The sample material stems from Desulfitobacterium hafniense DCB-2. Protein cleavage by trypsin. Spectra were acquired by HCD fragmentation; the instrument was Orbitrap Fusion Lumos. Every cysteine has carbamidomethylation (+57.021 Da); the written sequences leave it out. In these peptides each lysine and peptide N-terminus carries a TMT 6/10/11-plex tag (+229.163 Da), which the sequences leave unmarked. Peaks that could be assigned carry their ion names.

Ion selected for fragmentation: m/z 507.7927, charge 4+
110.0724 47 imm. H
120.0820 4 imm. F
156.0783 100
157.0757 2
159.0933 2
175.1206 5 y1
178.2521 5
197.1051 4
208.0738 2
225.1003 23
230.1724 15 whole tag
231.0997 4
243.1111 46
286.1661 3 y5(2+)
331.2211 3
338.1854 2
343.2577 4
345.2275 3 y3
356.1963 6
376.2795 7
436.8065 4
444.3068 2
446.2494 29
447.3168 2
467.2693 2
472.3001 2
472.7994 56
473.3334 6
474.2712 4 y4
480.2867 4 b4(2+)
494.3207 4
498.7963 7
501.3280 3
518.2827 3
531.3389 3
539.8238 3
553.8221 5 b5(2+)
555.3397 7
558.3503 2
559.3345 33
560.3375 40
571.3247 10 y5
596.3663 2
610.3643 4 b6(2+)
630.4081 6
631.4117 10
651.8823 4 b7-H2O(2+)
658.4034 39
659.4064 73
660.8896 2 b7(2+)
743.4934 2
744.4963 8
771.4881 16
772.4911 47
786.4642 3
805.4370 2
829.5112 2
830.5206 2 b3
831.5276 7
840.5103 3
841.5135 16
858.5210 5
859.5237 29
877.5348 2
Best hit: NKEEFLTHPELGR
Est. probability: 90%
Modified residues: only the fixed ones; Elemental formula: C85[13C]8H148N22[15N]2O26; Theoretical neutral mass: 2027.1206 Da; Error: +10.4 ppm; Explained intensity: 14%; Backbone bonds with an ion: 9 of 12; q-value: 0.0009; Neutral mass: 2027.142 Da; Order taken from the database: N1-E3, L11-G12